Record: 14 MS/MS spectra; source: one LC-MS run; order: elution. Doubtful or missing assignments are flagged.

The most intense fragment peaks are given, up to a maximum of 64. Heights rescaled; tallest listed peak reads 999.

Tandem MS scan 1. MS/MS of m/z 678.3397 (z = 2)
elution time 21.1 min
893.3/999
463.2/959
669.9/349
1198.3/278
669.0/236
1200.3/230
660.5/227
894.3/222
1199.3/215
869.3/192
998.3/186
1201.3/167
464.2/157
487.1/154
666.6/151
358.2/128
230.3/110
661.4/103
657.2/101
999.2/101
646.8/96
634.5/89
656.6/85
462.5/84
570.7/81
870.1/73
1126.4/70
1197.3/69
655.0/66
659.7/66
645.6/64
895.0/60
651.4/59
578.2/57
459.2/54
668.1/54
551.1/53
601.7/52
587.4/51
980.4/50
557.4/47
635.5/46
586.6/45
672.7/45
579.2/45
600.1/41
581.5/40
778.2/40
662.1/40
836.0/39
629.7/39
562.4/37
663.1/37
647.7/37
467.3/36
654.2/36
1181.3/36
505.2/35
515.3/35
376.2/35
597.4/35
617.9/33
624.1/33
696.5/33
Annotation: 358.2 b1 or y1-H2O, 376.2 y1, 459.2 a2, 463.2 y2, 464.2 y2 isotope, 487.1 b2, 578.2 y3, 669.0 prec-H2O 2+, 778.2 b4, 869.3 y5, 870.1 y5 isotope, 893.3 b5, 894.3 b5 isotope, 998.3 y6, 999.2 y6 isotope
What it could be:
1. [TMT6plex]-QEC[Carbamidomethyl]MDSK[TMT6plex] (0.99)
Formula: C49[13C]8H96N12[15N]2O19S2 | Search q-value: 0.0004

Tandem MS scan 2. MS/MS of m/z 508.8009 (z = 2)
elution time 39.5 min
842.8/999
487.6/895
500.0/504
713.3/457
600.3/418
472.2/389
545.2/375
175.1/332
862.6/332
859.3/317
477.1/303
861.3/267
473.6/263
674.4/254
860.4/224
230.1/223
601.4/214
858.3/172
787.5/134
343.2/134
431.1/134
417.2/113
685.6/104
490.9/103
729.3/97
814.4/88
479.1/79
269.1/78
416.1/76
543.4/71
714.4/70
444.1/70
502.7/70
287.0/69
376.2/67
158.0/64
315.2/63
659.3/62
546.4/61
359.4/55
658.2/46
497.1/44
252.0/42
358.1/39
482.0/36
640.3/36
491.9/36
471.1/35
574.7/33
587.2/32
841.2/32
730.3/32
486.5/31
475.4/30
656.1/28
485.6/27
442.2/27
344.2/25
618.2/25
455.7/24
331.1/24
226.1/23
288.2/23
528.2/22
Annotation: 158.0 y1-NH3, 175.1 y1, 331.1 a1, 416.1 b2, 472.2 y4, 500.0 prec-H2O 2+, 545.2 b3, 546.4 b3 isotope, 729.3 b5, 730.3 b5 isotope, 814.4 a6
What it could be:
1. [TMT6plex]-EGEIALR (0.55)
2. [TMT6plex]-IEAGIER (0.20)

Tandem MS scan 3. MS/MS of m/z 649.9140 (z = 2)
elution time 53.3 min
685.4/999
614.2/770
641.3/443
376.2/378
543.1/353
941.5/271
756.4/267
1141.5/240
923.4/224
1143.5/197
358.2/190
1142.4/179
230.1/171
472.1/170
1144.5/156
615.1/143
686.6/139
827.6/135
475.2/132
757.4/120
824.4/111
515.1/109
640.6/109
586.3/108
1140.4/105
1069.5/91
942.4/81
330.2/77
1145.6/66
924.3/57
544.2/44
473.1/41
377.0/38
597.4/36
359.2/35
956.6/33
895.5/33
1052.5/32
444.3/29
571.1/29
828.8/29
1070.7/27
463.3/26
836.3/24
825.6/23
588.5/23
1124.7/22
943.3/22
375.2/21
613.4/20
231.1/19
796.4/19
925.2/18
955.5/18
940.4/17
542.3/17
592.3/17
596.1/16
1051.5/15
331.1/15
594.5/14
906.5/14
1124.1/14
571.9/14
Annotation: 330.2 a1, 358.2 b1 or y1-H2O, 376.2 y1, 377.0 y1 isotope, 472.1 b2, 473.1 b2 isotope, 475.2 y2, 515.1 a3, 543.1 b3, 544.2 b3 isotope, 586.3 a4, 614.2 b4, 615.1 b4 isotope, 640.6 prec-H2O 2+, 685.4 y4, 686.6 y4 isotope, 756.4 y5, 757.4 y5 isotope, 824.4 b6, 827.6 y6, 828.8 y6 isotope, 895.5 a7, 923.4 b7, 924.3 b7 isotope, 941.5 y7, 942.4 y7 isotope
What it could be:
1. [TMT6plex]-QNAAPLVK[TMT6plex] (0.99)
Formula: C53[13C]8H105N13[15N]2O15 | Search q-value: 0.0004

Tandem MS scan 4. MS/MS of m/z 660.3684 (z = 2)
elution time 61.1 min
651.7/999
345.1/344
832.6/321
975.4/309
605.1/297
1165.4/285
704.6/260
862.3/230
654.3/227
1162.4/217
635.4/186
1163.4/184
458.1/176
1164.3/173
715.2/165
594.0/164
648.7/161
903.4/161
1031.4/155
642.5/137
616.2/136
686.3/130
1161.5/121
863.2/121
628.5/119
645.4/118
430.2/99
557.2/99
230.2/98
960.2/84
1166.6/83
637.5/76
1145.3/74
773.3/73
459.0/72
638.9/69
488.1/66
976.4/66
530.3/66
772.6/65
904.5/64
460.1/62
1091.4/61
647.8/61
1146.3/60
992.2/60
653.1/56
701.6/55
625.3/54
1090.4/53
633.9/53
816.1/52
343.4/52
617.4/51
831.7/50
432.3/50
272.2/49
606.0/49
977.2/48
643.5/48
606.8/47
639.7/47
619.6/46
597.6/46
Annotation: 345.1 b1, 430.2 a2, 458.1 b2, 459.0 b2 isotope, 605.1 b3, 606.0 b3 isotope, 616.2 y5, 651.7 prec-H2O 2+, 686.3 b4-H2O, 715.2 y6, 862.3 y7, 863.2 y7 isotope, 903.4 b6, 904.5 b6 isotope, 975.4 y8, 976.4 y8 isotope, 1031.4 b7
What it could be:
1. [TMT6plex]-DIFVQAQNR (0.99)
Formula: C55[13C]4H95N16[15N]O17 | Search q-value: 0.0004

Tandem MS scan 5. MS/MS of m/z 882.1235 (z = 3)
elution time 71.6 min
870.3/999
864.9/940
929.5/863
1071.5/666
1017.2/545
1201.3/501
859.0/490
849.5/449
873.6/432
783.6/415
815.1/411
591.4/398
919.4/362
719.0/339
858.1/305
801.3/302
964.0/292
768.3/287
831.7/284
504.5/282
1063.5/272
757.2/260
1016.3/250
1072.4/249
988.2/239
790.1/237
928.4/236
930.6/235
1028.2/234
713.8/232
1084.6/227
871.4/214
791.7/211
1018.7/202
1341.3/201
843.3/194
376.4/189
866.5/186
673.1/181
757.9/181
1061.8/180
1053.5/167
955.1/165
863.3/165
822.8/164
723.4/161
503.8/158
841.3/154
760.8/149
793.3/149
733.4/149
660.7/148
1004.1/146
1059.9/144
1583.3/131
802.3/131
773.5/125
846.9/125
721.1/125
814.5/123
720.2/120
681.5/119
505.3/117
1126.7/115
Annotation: 376.4 y1, 504.5 y2, 505.3 y2 isotope, 591.4 y3, 673.1 b4, 723.4 y12 2+, 757.2 b12 2+, 783.6 b13-H2O 2+, 801.3 b5, 802.3 b5 isotope, 815.1 y14 2+, 858.1 y15 2+, 928.4 b16 2+, 929.5 b6, 930.6 b6 isotope, 1016.3 b7, 1018.7 b18-H2O 2+, 1061.8 y8 or b19-H2O 2+
What it could be:
1. [TMT6plex]-ENEAQQSPSPNTALSAAQSQK[TMT6plex] (0.90)
Formula: C104[13C]8H184N30[15N]2O41 | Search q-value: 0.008

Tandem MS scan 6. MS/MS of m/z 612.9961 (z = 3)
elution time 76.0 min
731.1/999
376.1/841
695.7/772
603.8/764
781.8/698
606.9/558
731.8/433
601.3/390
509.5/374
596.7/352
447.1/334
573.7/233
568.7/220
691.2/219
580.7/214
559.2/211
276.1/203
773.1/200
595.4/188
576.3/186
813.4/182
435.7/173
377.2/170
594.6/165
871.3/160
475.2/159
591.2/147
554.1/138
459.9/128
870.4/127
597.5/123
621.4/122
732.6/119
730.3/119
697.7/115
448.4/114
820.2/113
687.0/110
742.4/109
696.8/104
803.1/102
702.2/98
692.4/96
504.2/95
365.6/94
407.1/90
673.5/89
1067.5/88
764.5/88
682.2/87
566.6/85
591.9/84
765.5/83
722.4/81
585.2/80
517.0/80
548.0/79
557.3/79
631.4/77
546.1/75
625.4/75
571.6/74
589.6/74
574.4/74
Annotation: 376.1 y1, 377.2 y1 isotope, 407.1 b7 2+, 435.7 b8 2+, 447.1 y2, 509.5 b9 2+, 548.0 y8 2+, 559.2 y3-NH3, 573.7 b10 2+, 576.3 y3, 606.9 prec-H2O 3+, 625.4 y10-H2O 2+, 631.4 b11 2+, 691.2 y4, 695.7 b12 2+, 722.4 b13-H2O 2+, 731.1 b13 2+, 742.4 b6, 813.4 b7, 820.2 y5, 870.4 b8
What it could be:
1. [TMT6plex]-ATPATAAGFEDEAK[TMT6plex] (0.99)
Formula: C75[13C]8H131N17[15N]2O27 | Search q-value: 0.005 | Protein: Sterol regulatory element-binding protein 2 (Srebf2, Q3U1N2) | Taxon: Mus musculus

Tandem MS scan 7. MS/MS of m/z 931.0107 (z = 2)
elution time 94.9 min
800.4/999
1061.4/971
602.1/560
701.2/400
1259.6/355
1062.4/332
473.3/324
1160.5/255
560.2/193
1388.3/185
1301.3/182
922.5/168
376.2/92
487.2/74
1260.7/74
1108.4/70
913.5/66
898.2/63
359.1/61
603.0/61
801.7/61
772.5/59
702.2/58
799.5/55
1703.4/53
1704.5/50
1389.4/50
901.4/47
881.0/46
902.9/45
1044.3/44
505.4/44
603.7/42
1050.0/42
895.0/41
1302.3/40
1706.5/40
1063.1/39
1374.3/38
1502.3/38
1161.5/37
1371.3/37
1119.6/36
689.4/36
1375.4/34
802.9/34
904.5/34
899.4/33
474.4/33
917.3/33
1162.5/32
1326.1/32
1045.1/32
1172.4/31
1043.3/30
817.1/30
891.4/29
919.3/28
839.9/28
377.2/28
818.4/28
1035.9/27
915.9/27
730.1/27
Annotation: 376.2 y1, 377.2 y1 isotope, 473.3 y2, 474.4 y2 isotope, 487.2 b2, 560.2 y3, 602.1 b3, 603.0 b3 isotope, 689.4 y4, 701.2 b4, 702.2 b4 isotope, 772.5 a5, 800.4 b5, 1043.3 y7-H2O, 1061.4 y7, 1062.4 y7 isotope, 1160.5 y8, 1161.5 y8 isotope, 1172.4 b8, 1259.6 y9, 1260.7 y9 isotope, 1301.3 b9, 1302.3 b9 isotope, 1388.3 b10, 1389.4 b10 isotope
What it could be:
1. [TMT6plex]-EQDVVPFQESPK[TMT6plex] (0.99)
Formula: C78[13C]8H135N17[15N]2O26 | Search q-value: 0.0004

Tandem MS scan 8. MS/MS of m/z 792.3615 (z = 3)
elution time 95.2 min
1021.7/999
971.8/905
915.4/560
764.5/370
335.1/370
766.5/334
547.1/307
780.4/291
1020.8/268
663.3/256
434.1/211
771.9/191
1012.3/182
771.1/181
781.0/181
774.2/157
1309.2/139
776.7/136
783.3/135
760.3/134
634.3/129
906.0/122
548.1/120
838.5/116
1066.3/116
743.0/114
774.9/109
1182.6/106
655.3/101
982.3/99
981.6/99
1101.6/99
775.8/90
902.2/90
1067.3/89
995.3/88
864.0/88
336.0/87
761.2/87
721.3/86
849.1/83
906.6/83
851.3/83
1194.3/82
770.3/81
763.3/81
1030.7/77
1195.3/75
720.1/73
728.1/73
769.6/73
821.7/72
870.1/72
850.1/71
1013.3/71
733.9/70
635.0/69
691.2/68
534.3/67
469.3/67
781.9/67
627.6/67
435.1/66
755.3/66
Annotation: 335.1 y2, 434.1 y3, 435.1 y3 isotope, 547.1 y4, 548.1 y4 isotope, 634.3 b4, 655.3 y11 2+ or b10 2+, 691.2 b11 2+, 721.3 b5, 755.3 b12-H2O 2+, 764.5 b12 2+, 821.7 b13 2+, 906.6 y16 2+, 971.8 b16 2+, 995.3 y8, 1020.8 b17 2+, 1066.3 y9 or b8
What it could be:
1. [TMT6plex]-VSFASTDEQDAM[Oxidation]DGELVC[Carbamidomethyl]R (0.99)
Formula: C94[13C]4H156N25[15N]O38S2 | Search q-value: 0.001

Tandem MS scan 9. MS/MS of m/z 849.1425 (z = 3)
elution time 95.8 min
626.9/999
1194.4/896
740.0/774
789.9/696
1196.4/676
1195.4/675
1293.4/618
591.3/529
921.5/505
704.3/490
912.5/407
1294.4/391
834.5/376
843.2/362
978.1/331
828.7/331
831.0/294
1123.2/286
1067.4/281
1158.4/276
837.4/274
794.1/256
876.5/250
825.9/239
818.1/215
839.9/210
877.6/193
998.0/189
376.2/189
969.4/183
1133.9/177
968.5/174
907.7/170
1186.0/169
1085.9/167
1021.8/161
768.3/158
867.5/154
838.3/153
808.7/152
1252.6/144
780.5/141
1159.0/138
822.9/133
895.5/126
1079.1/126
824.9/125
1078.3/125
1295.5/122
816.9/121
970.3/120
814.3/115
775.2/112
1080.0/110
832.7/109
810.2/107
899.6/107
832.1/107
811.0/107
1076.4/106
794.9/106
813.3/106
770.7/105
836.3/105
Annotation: 376.2 y1, 591.3 y3, 626.9 b7 2+, 704.3 y4, 740.0 b9 2+, 789.9 b10 2+, 794.1 b5, 825.9 y10 2+, 839.9 b11 2+, 843.2 prec-H2O 3+, 867.5 y5 or y11-H2O 2+, 876.5 y11 2+, 912.5 b12-H2O 2+, 921.5 b12 2+, 968.5 y6, 978.1 b13 2+, 998.0 y13 2+, 1021.8 b14 2+, 1067.4 y7, 1076.4 b15-H2O 2+, 1085.9 b15 2+, 1123.2 y15 2+, 1196.4 y8, 1252.6 b7, 1293.4 y9, 1294.4 y9 isotope
What it could be:
1. [TMT6plex]-ASYNETK[TMT6plex]PEVTYISQK[TMT6plex] (0.99)
Formula: C106[13C]12H188N23[15N]3O35 | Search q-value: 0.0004 | Protein: Testis-expressed protein 2 (Tex2, Q6ZPJ0) | Taxon: Mus musculus

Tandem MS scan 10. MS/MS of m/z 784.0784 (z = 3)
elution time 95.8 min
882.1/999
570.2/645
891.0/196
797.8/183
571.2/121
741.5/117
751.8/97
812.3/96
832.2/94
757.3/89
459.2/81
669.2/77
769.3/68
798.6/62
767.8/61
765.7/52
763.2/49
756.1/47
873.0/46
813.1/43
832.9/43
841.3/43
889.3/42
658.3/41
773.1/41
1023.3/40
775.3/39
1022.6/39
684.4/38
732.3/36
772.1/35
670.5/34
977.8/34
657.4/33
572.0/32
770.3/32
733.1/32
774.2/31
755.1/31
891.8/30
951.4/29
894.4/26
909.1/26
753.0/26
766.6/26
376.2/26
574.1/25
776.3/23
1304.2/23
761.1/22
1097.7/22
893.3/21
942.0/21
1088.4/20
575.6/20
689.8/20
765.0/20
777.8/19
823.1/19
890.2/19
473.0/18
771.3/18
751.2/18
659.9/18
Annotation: 459.2 b2, 570.2 y6, 571.2 y6 isotope, 669.2 y7, 732.3 b12-H2O 2+, 741.5 b12 2+, 797.8 b13 2+, 812.3 b6, 813.1 b6 isotope, 832.2 b14-H2O 2+, 841.3 b14 2+, 882.1 b15-H2O 2+, 891.0 b15 2+, 1022.6 b8, 1088.4 b20 2+
What it could be:
1. [TMT6plex]-QTPGQAPLQSEDLSVPGPGSR (0.90)
Formula: C97[13C]4H165N28[15N]O35 | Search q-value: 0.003

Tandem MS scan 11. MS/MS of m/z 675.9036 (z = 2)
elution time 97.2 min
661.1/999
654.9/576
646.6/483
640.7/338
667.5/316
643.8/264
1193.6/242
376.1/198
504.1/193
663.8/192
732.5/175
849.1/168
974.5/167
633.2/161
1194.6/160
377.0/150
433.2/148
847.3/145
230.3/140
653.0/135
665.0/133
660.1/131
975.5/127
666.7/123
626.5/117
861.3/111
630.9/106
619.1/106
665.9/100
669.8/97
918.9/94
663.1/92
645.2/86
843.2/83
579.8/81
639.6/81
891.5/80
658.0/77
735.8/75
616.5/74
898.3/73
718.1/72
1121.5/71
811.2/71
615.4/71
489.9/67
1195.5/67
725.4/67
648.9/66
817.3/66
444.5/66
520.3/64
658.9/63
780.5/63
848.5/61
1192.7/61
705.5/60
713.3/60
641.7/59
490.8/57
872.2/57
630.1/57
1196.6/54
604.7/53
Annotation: 376.1 y1, 504.1 y2, 615.4 y3-H2O, 619.1 b3, 633.2 y3, 666.7 prec-H2O 2+, 732.5 y4, 847.3 b5, 848.5 b5 isotope, 861.3 y5, 974.5 y6
What it could be:
1. [TMT6plex]-FLEVEQK[TMT6plex] (0.98)
Formula: C57[13C]8H105N11[15N]2O17 | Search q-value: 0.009 | Protein: 1-phosphatidylinositol 4,5-bisphosphate phosphodiesterase eta-2 (Plch2, A2AP18) | Taxon: Mus musculus

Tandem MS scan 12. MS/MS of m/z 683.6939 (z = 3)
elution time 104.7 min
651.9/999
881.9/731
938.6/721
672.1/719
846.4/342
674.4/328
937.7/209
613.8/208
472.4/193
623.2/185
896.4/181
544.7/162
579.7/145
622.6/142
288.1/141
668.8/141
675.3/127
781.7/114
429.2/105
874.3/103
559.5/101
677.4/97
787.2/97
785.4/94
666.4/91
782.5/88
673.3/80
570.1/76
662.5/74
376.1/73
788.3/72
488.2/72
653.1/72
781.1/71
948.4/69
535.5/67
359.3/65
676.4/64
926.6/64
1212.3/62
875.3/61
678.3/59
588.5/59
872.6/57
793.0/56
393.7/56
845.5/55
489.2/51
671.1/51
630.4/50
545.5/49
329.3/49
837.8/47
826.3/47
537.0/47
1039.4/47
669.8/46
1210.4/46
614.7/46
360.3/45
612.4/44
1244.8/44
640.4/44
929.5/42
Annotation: no assignments
What it could be: unknown

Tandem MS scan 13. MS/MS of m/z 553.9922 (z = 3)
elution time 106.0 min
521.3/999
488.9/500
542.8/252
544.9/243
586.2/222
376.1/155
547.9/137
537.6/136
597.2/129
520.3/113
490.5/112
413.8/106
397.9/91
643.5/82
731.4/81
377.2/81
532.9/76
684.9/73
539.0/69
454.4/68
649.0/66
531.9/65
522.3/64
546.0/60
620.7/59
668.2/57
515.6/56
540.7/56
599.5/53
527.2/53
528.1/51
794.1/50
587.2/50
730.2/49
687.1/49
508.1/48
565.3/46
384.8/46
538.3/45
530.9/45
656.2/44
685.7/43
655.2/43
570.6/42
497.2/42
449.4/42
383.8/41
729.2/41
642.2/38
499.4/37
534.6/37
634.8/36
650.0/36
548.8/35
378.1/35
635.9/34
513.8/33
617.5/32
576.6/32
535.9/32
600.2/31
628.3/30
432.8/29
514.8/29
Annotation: no assignments
What it could be: not identified

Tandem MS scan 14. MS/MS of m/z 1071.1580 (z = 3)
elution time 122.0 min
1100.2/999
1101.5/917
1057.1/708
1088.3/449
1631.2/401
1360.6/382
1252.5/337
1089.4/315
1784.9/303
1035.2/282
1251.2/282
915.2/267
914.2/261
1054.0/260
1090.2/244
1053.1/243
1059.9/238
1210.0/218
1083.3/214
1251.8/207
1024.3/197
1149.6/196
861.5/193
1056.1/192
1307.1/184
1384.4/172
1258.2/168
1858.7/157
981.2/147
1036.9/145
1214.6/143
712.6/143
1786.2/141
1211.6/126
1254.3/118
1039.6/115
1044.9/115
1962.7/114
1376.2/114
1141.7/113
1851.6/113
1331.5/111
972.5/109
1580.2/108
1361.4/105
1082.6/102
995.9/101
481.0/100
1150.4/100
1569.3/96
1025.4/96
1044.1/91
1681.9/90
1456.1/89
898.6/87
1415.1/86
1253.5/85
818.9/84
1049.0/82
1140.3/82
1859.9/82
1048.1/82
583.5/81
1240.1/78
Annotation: 914.2 b8, 915.2 y19 2+, 981.2 b19 2+, 1056.1 y22 2+, 1088.3 y11, 1089.4 y11 isotope, 1100.2 b9, 1149.6 y23 2+, 1211.6 b24 2+, 1251.2 y12, 1254.3 b11
What it could be:
1. [TMT6plex]-GGAPAETTWPGEGAGGDGYYPSGGAWAEASR (0.90)
Formula: C138[13C]4H200N37[15N]O48 | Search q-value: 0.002 | Protein: BAG family molecular chaperone regulator 4 (Bag4, Q8CI61) | Taxon: Mus musculus

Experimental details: The study's record names Homo sapiens and Mus musculus. The study asks how loss or mutation of the proteasome shuttle UBQLN2, linked to familial ALS/FTD, changes the proteome of mouse neural tissue. This dataset is one TMT10-plex of hippocampus from Ubqln2 knockout and wild-type littermate male mice. It was split into 12 high-pH reversed-phase fractions, each analysed by SPS-MS3. Sample conditions: material: hippocampus; tmt channels: Ubqln2 knockout and wild type littermates mixed; method: TMT10-plex SPS-MS3, Orbitrap Fusion; fraction: 9. The sample was digested using trypsin. Frag. method: CID. Expect fragment mass errors of up to 0.5 m/z.